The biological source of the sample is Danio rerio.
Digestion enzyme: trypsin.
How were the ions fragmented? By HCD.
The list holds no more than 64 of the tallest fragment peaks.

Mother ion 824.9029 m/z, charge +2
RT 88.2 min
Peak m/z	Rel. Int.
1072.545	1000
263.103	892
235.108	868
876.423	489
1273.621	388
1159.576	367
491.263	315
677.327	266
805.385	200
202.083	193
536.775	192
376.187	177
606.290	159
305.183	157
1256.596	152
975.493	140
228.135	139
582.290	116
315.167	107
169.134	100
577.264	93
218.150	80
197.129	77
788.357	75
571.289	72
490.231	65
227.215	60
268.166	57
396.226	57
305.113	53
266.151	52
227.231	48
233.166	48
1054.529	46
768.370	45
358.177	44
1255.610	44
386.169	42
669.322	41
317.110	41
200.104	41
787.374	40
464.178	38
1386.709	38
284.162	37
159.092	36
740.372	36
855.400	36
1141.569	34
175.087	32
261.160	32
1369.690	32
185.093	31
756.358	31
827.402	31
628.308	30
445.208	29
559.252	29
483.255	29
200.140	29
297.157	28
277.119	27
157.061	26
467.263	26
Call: DFINSPVAQADWSAK (0.99)
Calculated mass: 1647.7893 Da
Explained intensity: 93%
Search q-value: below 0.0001
Source protein: Myosin-11a isoform X1 (myh11a, A0A8M9QFE6)
Order not fixed by the main ion series: D1-F2, A14-K15
Marked peaks: {"y10": 1072.545, "b2": 263.103, "a2": 235.108, "y8": 876.423, "y12": 1273.621, "y11": 1159.576, "y4": 491.263, "y6": 677.327, "y7": 805.385, "internal NS": 202.083, "y10++": 536.775, "b3": 376.187, "y5": 606.290, "y3": 305.183, "y12-NH3": 1256.596, "y9": 975.493, "internal IN": 228.135, "internal PVAQAD": 582.290, "internal INS": 315.167, "internal PV-CO": 169.134, "b5": 577.264, "y2": 218.150, "internal PV": 197.129, "y7-NH3": 788.357, "y11-H2O++": 571.289, "b4": 490.231, "internal PVA": 268.166, "internal PVAQ": 396.226, "internal SPV-H2O": 266.151, "internal FI-CO": 233.166, "y10-H2O": 1054.529, "b3-H2O": 358.177, "y12-H2O": 1255.610, "internal AQAD": 386.169, "internal AQ": 200.104, "y7-H2O": 787.374, "y13": 1386.709, "internal SPV": 284.162, "imm W": 159.092, "y11-H2O": 1141.569, "internal FI": 261.160, "y13-NH3": 1369.690, "internal SP": 185.093, "b7-NH3": 756.358, "b8-NH3": 827.402, "y12-H2O++": 628.308, "b5-H2O": 559.252, "y2-H2O": 200.140, "internal INS-H2O": 297.157, "internal PVAQA": 467.263}